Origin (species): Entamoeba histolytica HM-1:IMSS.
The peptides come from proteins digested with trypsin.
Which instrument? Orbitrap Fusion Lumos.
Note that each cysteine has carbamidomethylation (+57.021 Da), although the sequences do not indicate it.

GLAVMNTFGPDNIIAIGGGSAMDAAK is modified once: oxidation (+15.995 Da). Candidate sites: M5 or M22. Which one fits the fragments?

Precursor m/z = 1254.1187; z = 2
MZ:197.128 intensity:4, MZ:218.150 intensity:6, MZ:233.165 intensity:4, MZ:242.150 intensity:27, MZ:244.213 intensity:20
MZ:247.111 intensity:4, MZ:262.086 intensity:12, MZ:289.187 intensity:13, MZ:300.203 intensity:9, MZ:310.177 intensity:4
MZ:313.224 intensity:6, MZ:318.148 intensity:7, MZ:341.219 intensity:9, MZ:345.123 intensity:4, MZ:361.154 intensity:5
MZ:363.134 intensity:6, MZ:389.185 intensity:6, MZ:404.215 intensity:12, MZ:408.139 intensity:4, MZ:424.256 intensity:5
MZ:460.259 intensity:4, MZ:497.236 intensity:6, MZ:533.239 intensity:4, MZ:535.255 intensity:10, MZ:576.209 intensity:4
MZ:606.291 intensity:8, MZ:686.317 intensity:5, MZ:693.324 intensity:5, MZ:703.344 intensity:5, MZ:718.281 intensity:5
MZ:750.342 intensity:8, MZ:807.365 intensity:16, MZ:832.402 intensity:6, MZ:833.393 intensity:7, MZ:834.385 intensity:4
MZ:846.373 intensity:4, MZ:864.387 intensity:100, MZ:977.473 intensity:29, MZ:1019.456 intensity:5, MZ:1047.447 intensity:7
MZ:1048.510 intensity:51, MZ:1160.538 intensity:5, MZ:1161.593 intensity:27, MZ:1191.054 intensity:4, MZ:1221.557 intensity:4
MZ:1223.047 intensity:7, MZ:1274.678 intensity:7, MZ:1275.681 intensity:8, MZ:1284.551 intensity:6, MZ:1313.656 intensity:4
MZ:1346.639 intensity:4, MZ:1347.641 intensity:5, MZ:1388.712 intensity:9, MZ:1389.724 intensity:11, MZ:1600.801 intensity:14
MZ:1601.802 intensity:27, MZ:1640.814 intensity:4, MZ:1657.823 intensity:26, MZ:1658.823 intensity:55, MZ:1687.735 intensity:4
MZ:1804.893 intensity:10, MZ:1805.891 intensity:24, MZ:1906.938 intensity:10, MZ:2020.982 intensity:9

The modification must be on M5, not on M22, to fit y10+ at 864.387, y11+ at 977.473 and y12+ at 1048.510. M5 bears the modification, and the peptide is GLAVM(+15.99)NTFGPDNIIAIGGGSAMDAAK.

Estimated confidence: 0.99
Identified fragments:
218.150 y2+
289.187 y3+
404.215 y4+
535.255 y5+
606.291 y6+
693.324 y7+
750.342 y8+
807.365 y9+
864.387 y10+
977.473 y11+
1048.510 y12+
1161.593 y13+
1274.678 y14+
1388.712 y15+
1600.801 y17+
1657.823 y18+
1804.893 y19+
242.150 b3+
341.219 b4+
703.344 b7+
1346.639 b13+
846.373 y10-H2O+
424.256 b5-CH4SO+
686.317 b7-NH3+
832.402 b8-H2O+
833.393 b8-NH3+
313.224 a4+
247.111 internal-VM(+15.99)
262.086 internal-M(+15.99)N
318.148 internal-AVM(+15.99)
345.123 internal-M(+15.99)NT-H2O
361.154 internal-VM(+15.99)N
363.134 internal-M(+15.99)NT
1275.681 y14+ iso1
1347.641 b13+ iso1
1389.724 y15+ iso1